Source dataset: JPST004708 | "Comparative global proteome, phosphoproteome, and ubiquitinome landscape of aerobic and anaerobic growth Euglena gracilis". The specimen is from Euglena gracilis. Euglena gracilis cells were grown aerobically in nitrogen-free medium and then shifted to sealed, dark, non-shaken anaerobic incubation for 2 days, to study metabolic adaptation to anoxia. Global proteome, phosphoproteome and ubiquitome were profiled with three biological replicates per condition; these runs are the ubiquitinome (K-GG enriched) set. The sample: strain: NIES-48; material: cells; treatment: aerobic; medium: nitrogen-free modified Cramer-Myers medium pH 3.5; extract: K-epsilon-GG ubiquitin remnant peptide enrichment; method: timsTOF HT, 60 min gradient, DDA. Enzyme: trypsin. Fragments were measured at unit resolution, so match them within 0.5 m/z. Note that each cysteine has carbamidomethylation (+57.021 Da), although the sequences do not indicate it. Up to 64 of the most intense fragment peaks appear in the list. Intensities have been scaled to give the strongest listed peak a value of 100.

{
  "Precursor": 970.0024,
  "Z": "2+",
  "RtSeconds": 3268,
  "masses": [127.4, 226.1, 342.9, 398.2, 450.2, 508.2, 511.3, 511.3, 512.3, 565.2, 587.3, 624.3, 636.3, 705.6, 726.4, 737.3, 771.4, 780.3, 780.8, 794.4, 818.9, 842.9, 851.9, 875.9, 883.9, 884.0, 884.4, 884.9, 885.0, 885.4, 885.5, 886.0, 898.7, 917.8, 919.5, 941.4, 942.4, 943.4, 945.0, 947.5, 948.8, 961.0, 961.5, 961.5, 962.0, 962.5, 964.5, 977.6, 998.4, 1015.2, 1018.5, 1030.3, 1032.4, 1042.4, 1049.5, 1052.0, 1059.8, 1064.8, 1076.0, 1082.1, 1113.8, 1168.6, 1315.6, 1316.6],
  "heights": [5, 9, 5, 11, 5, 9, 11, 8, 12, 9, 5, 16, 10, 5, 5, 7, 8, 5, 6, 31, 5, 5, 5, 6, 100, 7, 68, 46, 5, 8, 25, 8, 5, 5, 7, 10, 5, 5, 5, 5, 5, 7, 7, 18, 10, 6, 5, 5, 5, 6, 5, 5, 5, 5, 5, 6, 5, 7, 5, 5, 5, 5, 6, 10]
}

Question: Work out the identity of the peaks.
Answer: 508.2 (y(4)), 565.2 (y(5) +G), 636.3 (y(6) +A), 737.3 (y(7) +T), 794.4 (y(8) +G), 941.4 (y(9) +F), 1168.6 (y(11) +NL), 1315.6 (y(12) +F), 883.9 (y(16)(2+)), 398.2 (b(4)), 511.3 (b(5) +I), 624.3 (b(6) +L), 771.4 (b(7) +F), 885.5 (b(8) +N), 961.0 (precursor-H2O(2+)), 962.0 (precursor-NH3(2+)), 942.4 (y(9) isotope)

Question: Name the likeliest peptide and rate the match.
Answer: ATPQILFNLFGTAGDVM(ox)K
Confidence: 0.99
Alternatives: none found

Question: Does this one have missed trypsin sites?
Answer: Missed cleavages: none.

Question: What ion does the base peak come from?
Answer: The m/z 883.9 peak is y(16)(2+), meaning the last 16 residues (PQILFNLFGTAGDVMK), charge 2+.

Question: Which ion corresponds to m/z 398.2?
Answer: For m/z 398.2, the assignment is b(4): the first 4 residues (ATPQ), charge 1+.